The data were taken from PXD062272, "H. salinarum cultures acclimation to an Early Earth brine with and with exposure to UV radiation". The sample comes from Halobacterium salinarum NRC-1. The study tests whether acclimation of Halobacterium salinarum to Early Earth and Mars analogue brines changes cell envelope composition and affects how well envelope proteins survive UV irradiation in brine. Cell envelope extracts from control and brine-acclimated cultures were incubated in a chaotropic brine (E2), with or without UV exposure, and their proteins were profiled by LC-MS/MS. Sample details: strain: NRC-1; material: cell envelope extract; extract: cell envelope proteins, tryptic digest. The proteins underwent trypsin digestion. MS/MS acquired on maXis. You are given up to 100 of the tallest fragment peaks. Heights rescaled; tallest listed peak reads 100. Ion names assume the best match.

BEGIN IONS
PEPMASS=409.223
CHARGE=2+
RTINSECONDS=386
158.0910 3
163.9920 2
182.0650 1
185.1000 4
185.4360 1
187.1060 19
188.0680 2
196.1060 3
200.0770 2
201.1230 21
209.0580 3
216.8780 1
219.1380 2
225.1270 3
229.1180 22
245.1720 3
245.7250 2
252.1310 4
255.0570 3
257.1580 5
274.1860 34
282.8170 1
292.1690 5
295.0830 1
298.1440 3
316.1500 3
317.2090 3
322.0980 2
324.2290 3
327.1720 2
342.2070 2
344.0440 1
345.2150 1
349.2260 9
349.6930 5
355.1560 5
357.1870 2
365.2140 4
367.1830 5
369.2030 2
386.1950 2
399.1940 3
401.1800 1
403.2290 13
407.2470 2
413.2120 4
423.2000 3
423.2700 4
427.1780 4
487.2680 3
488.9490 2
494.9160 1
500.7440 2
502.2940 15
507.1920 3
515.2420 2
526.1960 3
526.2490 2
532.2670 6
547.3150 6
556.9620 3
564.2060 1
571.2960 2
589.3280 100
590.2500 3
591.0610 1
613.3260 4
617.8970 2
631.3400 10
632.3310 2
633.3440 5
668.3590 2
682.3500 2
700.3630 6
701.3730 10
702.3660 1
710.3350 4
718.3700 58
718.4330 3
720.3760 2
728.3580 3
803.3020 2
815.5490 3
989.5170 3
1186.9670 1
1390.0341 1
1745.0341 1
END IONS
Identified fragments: y2 = 274.1860 | y3 = 403.2290 | y4 = 502.2940 | y5 = 589.3280 | y6 = 718.3700 | b2 = 229.1180 | b3 = 316.1500 | y1-NH3 = 158.0910 | y2-NH3 = 257.1580 | y6-H2O = 700.3630 | b5-H2O = 526.2490 | a2 = 201.1230 | int SV = 187.1060
Match: VESVEVR
Confidence: near certain
Modified residues: none; Molecular formula: C34H60N10O13; Share of listed intensity explained: 58%; From protein: Bifunctional short chain isoprenyl diphosphate synthase (ids, Q9HSA8); Organism: Halobacterium salinarum; Observed mass: 816.431 Da; Residues whose order the peaks leave open: V6-R7